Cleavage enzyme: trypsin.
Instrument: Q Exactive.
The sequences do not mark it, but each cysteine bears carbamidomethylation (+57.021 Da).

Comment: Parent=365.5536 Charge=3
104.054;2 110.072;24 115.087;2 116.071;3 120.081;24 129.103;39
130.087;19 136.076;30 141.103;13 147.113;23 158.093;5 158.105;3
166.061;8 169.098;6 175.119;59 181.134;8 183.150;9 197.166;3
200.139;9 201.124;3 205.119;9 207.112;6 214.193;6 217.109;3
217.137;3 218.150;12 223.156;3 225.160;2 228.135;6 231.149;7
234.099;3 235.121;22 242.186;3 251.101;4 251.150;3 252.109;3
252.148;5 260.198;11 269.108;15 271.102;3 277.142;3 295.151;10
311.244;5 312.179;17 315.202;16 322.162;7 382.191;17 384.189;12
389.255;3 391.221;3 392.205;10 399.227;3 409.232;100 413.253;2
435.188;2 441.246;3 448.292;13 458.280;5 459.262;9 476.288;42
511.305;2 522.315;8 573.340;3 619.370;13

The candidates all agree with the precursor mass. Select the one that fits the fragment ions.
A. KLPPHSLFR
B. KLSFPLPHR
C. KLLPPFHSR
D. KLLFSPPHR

B.

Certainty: 99%
Peak assignments:
409.232,y3
175.119,y1
476.288,b4
110.072,Imm-H
120.081,Imm-F
235.121,PH internal
312.179,y2
619.370,y5
448.292,a4
295.151,y2-17
392.205,y3-17
205.119,y3^2
459.262,b4-17
522.315,y4
214.193,a2
158.093,y1-17
458.280,b4-18
201.124,LS internal
242.186,b2
391.221,y3-18
573.340,b5
225.160,b2-17